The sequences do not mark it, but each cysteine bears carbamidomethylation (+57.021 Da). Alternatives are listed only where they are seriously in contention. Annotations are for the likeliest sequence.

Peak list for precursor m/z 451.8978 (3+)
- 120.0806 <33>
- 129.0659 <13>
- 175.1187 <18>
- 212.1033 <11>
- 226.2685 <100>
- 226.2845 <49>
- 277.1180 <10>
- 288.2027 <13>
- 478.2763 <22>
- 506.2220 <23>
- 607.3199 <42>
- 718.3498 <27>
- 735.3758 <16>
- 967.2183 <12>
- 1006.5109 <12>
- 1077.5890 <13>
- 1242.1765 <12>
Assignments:
| m/z | ion |
|---|---|
| 120.0806 | imm. F |
| 175.1187 | y1 |
| 212.1033 | b2-H2O |
| 277.1180 | internal-FE |
| 288.2027 | y2 |
| 478.2763 | y3 |
| 506.2220 | b4 |
| 607.3199 | y4 |
| 718.3498 | y5-NH3 |
| 735.3758 | y5 |
Putative peptide: QTFELQEW[Trp->Kynurenin]LR (prob. 90%)
Formula: C61H92N16O19
Precursor error: -0.7 ppm
Explained intensity: 50%
Source protein: Uncharacterized protein (CHLRE_03g165950v5, A8IFD3)
Taxon: Chlamydomonas reinhardtii
Observed mass: 1352.672 Da

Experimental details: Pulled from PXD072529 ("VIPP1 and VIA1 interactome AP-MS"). Species listed for the study: Synechocystis sp. PCC 6803 and Chlamydomonas reinhardtii. Sample details: extract: co-immunoprecipitation eluate, in-gel trypsin digest. The protein sample was treated with trypsin for digestion. Fragmented by HCD.